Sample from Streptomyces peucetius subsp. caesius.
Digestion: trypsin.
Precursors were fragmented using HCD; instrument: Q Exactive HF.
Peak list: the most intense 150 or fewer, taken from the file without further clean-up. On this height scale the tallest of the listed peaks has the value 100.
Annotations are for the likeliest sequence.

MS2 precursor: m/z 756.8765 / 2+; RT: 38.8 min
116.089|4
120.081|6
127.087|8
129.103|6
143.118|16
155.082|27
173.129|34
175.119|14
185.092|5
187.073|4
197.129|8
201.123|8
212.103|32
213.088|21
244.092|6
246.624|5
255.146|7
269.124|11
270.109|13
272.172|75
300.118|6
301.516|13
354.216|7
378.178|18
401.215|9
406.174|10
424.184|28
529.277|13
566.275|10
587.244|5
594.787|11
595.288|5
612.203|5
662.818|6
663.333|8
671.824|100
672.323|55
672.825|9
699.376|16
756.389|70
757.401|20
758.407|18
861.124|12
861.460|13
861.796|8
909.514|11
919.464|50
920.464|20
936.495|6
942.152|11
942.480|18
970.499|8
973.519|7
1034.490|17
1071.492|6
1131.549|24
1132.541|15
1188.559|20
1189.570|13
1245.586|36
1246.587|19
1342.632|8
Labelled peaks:
175.12  y1
272.17  y2
401.22  y3
529.28  y4
699.38  y6
919.46  y8
1034.49  y9
1131.55  y10
566.28  y10++
1188.56  y11
594.79  y11++
1245.59  y12
1342.63  y13
671.82  y13++
255.15  y2-NH3
662.82  y13-H2O++
143.12  a2
127.09  internal PG-CO
155.08  internal PG
185.09  internal PD-CO
212.10  internal PGG
213.09  internal PD
270.11  internal GPD
424.18  internal PGGPD
587.24  internal PGGPDY
595.29  y11++ iso1
672.32  y13++ iso1
672.83  y13++ iso2
920.46  y8 iso1
1189.57  y11 iso1
1246.59  y12 iso1
Rank 1: GLPGGPDYGGLQEPR (99%)
Mods: none; Chemical formula: C66H101N19O22; Matched intensity: 64%; Bond coverage: 11 of 14; Source protein: Exodeoxyribonuclease III (OGH68_30720, A0ABY6IEH3); Observed mass: 1511.738 Da; Order not fixed by the main ion series: G1-L2, Y8-G9, G10-L11